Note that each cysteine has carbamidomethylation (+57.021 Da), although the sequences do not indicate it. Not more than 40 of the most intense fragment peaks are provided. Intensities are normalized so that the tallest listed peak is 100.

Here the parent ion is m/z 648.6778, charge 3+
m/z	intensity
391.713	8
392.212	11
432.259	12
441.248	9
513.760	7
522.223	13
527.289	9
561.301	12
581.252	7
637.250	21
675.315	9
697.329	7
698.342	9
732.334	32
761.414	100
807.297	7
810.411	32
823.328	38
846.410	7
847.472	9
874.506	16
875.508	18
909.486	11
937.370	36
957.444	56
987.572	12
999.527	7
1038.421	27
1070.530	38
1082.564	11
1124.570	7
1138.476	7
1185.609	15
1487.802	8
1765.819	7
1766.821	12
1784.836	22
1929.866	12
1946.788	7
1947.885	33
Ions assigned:
432.259	y4
561.301	y5 +E
761.414	y7 +LS
874.506	y8 +L
987.572	y9 +L
675.315	b6
732.334	b7 +G
957.444	b9 +PQ
1070.530	b10 +L
Shortlist:
1. KTMQGEGPQLLLSEAVSR (0.90)
PTMs: none
Formula: C82H142N24O28S
Calculated monoisotopic mass: 1943.0146 Da
Bond coverage: 7 of 17
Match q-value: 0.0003
Measured neutral mass: 1943.012 Da

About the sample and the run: The biological material was derived from Mus musculus. Conditions of this sample: material: sperm from caudal epididymis; time: 8 weeks old; multiplexed genotypes: Tmem232 knockout and wild type. Proteins were subjected to digestion with trypsin. Source instrument: timsTOF Pro. Fragment peaks have been charge-reduced to 1+ wherever their charge could be determined.